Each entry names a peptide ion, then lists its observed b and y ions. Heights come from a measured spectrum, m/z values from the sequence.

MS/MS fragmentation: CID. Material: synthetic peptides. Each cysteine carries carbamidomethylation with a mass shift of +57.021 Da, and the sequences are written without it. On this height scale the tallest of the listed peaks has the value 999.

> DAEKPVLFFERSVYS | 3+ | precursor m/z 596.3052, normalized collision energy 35
187.071 | 11 (b2); 222.608 | 2 (b4++); 269.113 | 196 (y2); 271.134 | 6 (b5++);
306.161 | 5 (y5++); 316.114 | 11 (b3); 320.669 | 2 (b6++); 368.182 | 16 (y3);
377.211 | 19 (b7++); 444.209 | 45 (b4); 444.217 | 45 (y7++); 450.745 | 40 (b8++);
455.214 | 23 (y4); 524.279 | 58 (b9++); 541.262 | 51 (b5); 574.293 | 115 (y9++);
611.315 | 48 (y5); 623.827 | 7 (y10++); 640.330 | 26 (b6); 666.851 | 159 (b11++);
672.353 | 12 (y11++); 710.367 | 49 (b12++); 736.401 | 15 (y12++); 740.357 | 58 (y6);
753.414 | 90 (b7); 759.901 | 999 (b13++); 800.922 | 35 (y13++); 836.441 | 9 (y14++);
841.433 | 885 (b14++); 887.426 | 50 (y7); 900.483 | 72 (b8); 1034.494 | 7 (y8);
1047.551 | 9 (b9); 1147.578 | 1 (y9); 1176.594 | 1 (b10); 1332.695 | 1 (b11)

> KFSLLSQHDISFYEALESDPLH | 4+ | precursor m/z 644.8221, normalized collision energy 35
183.610 | 1 (y3++); 241.124 | 2 (y4++); 269.161 | 18 (y2); 276.171 | 22 (b2);
284.640 | 5 (y5++); 295.189 | 1 (b5++); 349.161 | 15 (y6++); 352.854 | 3 (b9+++);
363.203 | 3 (b3); 366.214 | 77 (y3); 390.549 | 2 (b10+++); 402.734 | 9 (b7++);
405.703 | 34 (y7++); 419.559 | 2 (b11+++); 441.222 | 26 (y8++); 468.582 | 4 (b12+++);
471.264 | 9 (b8++); 476.287 | 5 (b4); 481.241 | 122 (y4); 505.743 | 8 (y9++);
522.937 | 36 (b13+++); 565.951 | 131 (b14+++); 568.273 | 281 (y5); 585.319 | 28 (b10++);
587.275 | 17 (y10++); 589.630 | 410 (b15+++); 591.609 | 6 (y15+++); 627.324 | 350 (b16+++);
634.295 | 12 (y16+++); 663.306 | 5 (y17+++); 670.339 | 206 (b17+++); 697.315 | 380 (y6);
699.349 | 197 (b18+++); 701.001 | 14 (y18+++); 702.370 | 106 (b12++); 704.325 | 10 (y12++);
737.692 | 123 (b19+++); 738.695 | 40 (y19+++); 760.867 | 4 (y13++); 770.043 | 24 (b20+++);
783.901 | 105 (b13++); 804.461 | 29 (b7); 807.737 | 31 (b21+++); 810.399 | 90 (y7);
818.380 | 11 (y14++); 848.422 | 397 (b14++); 881.436 | 37 (y8); 883.941 | 999 (b15++);
886.910 | 8 (y15++); 940.483 | 188 (b16++); 941.520 | 93 (b8); 950.939 | 2 (y16++);
994.455 | 2 (y17++); 1005.004 | 31 (b17++); 1010.479 | 4 (y9); 1048.520 | 2 (b18++);
1056.547 | 1 (b9); 1106.034 | 6 (b19++); 1107.539 | 3 (y19++); 1151.055 | 1 (y20++);
1169.631 | 1 (b10); 1173.542 | 1 (y10); 1224.589 | 1 (y21++); 1403.732 | 1 (b12);
1407.643 | 1 (y12); 1635.754 | 1 (y14)

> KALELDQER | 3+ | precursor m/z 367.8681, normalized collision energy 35
157.115 | 14 (b3++); 175.119 | 207 (y1); 200.139 | 47 (b2); 216.614 | 200 (y3++);
221.637 | 59 (b4++); 274.127 | 442 (y4++); 278.179 | 215 (b5++); 304.162 | 277 (y2);
313.223 | 188 (b3); 330.669 | 292 (y5++); 335.692 | 737 (b6++); 395.190 | 49 (y6++);
399.721 | 203 (b7++); 432.220 | 865 (y3); 442.266 | 999 (b4); 451.733 | 70 (y7++);
464.243 | 91 (b8++); 487.251 | 160 (y8++); 547.247 | 438 (y4); 555.350 | 329 (b5);
660.331 | 25 (y5); 670.377 | 105 (b6); 789.374 | 1 (y6); 798.436 | 2 (b7)

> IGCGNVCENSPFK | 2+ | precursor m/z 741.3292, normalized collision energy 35
294.181 | 28 (y2); 331.143 | 63 (b3); 388.165 | 15 (b4); 391.234 | 196 (y3);
441.195 | 11 (y7++); 478.266 | 135 (y4); 502.208 | 42 (b5); 576.261 | 11 (y10++);
592.309 | 154 (y5); 601.276 | 114 (b6); 656.276 | 465 (y11++); 684.787 | 204 (y12++);
721.352 | 171 (y6); 761.307 | 21 (b7); 881.382 | 999 (y7); 890.349 | 33 (b8);
980.451 | 251 (y8); 1004.392 | 50 (b9); 1091.424 | 76 (b10); 1094.494 | 129 (y9);
1151.515 | 326 (y10); 1188.477 | 6 (b11); 1311.546 | 22 (y11); 1335.546 | 41 (b12);
1368.567 | 33 (y12)

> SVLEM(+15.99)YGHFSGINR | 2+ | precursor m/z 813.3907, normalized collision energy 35
289.162 | 90 (y2); 300.192 | 50 (b3); 402.246 | 40 (y3); 415.717 | 26 (y7++);
429.234 | 48 (b4); 444.228 | 19 (y8++); 459.267 | 246 (y4); 467.210 | 7 (b8++);
525.759 | 34 (y9++); 546.299 | 633 (y5); 576.270 | 46 (b5); 584.261 | 5 (b10++);
599.277 | 332 (y10++); 612.771 | 5 (b11++); 663.798 | 327 (y11++); 669.313 | 4 (b12++);
693.368 | 782 (y6); 720.340 | 804 (y12++); 726.335 | 17 (b13++); 739.333 | 38 (b6);
769.875 | 35 (y13++); 796.355 | 55 (b7); 830.427 | 500 (y7); 887.448 | 999 (y8);
933.413 | 307 (b8); 1050.512 | 686 (y9); 1080.482 | 308 (b9); 1167.514 | 153 (b10);
1197.547 | 238 (y10); 1224.535 | 43 (b11); 1326.590 | 155 (y11); 1337.620 | 163 (b12);
1439.674 | 50 (y12); 1451.662 | 110 (b13)